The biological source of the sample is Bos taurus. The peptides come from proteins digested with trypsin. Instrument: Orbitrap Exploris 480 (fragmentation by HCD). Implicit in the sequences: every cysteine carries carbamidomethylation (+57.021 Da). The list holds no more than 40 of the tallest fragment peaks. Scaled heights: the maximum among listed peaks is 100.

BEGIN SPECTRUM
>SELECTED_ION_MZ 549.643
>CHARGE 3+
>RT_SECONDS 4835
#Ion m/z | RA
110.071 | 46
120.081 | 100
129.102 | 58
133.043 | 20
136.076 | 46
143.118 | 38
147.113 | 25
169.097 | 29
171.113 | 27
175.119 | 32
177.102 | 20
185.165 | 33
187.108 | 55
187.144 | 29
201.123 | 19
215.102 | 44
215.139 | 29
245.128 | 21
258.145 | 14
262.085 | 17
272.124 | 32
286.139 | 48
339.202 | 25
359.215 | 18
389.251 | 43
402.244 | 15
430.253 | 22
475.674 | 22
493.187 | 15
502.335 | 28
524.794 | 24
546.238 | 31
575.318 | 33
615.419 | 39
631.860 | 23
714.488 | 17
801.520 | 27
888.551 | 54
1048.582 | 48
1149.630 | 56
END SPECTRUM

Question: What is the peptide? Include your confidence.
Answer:
#1 VDGLLTCSSVLINKK, probability 0.99

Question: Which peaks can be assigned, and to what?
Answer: 129.102 = y1-H2O; 1149.630 = y10; 187.108 = a2; 888.551 = y8; 286.139 = internal-DGL; 1048.582 = y9; 215.102 = b2; 389.251 = y3; 615.419 = y5; 143.118 = internal-GL-CO; 575.318 = y10 2+; 272.124 = b3; 215.139 = internal-LT; 187.144 = internal-LT-CO; 502.335 = y4; 801.520 = y7; 171.113 = internal-GL; 147.113 = y1; 524.794 = y9 2+; 631.860 = y11 2+; 133.043 = Imm-C(cam); 262.085 = internal-TC; 714.488 = y6

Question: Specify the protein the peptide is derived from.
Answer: N(G),N(G)-dimethylarginine dimethylaminohydrolase 1 (DDAH1, P56965), residues 268 to 282.

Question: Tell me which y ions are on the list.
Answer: y1, y3, y4, y5, y6, y7, y8, y9, y10 and y11.

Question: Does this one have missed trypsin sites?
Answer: 1 missed: after K14.

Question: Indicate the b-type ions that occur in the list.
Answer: b2 and b3.